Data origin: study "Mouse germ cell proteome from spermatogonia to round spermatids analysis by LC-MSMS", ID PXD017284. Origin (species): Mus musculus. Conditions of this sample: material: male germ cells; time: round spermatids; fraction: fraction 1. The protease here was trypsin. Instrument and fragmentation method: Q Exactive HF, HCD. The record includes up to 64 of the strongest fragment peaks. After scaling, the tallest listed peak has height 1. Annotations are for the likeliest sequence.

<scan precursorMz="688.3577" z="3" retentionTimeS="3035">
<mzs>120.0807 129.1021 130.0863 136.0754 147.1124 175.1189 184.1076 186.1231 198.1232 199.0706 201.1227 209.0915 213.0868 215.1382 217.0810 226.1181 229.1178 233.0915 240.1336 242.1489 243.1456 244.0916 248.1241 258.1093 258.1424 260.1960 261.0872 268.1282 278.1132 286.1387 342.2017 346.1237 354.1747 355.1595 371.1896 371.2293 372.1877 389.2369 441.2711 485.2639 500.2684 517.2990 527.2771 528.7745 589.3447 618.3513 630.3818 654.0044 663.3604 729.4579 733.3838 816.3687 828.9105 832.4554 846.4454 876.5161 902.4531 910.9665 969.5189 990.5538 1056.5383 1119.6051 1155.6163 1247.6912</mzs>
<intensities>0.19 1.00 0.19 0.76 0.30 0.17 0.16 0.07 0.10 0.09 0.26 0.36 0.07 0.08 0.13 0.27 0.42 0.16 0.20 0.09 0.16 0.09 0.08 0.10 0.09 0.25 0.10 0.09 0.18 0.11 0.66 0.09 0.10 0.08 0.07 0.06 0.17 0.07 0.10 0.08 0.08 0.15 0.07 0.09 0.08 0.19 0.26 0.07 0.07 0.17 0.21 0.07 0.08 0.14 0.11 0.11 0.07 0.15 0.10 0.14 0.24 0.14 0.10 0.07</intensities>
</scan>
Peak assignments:
129.1021 → y1-H2O
147.1124 → y1
226.1181 → b2-NH3
630.3818 → y5
260.1960 → y2
120.0807 → F immonium
130.0863 → y1-NH3
372.1877 → b3
729.4579 → y6
243.1456 → b2
517.2990 → y4
910.9665 → y15 2+
990.5538 → y8
1119.6051 → y9
876.5161 → y7
846.4454 → y14 2+
354.1747 → b3-H2O
346.1237 → internal ESE
828.9105 → b14-H2O 2+
500.2684 → y4-NH3
355.1595 → b3-NH3
371.1896 → internal IQE
816.3687 → b7
389.2369 → y3
902.4531 → b15 2+
1247.6912 → y10
371.2293 → y3-H2O
Proposed sequence: NKESEVEKENFVIQELK 99%
Modifications: none
Molecular formula: C90H147N23O32
Error: -3.4 ppm
Share of listed intensity explained: 43%
Bond coverage: 12 of 16
Protein match: Dynein regulatory complex protein 10 (Iqcd, Q9D3V1)
Residues: 236-252
Species: Mus musculus